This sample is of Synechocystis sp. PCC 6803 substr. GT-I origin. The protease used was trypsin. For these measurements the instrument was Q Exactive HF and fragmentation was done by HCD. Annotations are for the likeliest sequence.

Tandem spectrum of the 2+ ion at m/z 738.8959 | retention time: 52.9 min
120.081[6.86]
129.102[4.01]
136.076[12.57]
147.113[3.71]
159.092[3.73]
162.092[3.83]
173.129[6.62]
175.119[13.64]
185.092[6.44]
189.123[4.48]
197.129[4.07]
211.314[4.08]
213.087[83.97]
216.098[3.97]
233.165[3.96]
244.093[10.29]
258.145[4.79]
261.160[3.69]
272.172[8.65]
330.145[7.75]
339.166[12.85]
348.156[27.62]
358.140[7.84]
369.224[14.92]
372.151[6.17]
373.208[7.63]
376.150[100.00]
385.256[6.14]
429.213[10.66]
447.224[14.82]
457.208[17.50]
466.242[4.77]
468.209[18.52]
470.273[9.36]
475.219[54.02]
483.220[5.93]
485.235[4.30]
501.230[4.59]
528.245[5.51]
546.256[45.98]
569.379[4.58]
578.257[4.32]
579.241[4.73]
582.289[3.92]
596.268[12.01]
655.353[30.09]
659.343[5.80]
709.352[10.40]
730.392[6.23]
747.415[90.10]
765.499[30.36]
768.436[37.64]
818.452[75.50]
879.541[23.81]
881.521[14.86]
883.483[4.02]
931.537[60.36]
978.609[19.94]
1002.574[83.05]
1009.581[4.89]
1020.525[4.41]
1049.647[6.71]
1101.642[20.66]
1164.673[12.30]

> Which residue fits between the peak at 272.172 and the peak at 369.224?
gap=97.052; residue=proline (P); residue mass=97.053

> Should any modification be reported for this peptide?
Yes; cyclisation to pyroglutamate on the N-terminus.

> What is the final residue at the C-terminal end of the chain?
P = proline.

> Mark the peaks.
m/z 272.172: y_2
m/z 369.224: y_3
m/z 470.273: y_4
m/z 655.353: y_6
m/z 768.436: y_7
m/z 881.521: y_8
m/z 1009.581: y_9
m/z 339.166: b_3
m/z 468.209: b_4
m/z 596.268: b_5
m/z 709.352: b_6
m/z 578.257: b_5-H2O
m/z 579.241: b_5-NH3
m/z 197.129: a_2

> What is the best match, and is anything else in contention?
[Gln->pyro-Glu]-QLNEQILGQTPRP - 0.99

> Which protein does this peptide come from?
Amidase enhancer (lytB, Q55763), residues 523 to 535.

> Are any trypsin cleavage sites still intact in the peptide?
No missed cleavages.

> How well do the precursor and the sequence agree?
The error is +2.7 ppm, given a calculated m/z of 738.8939.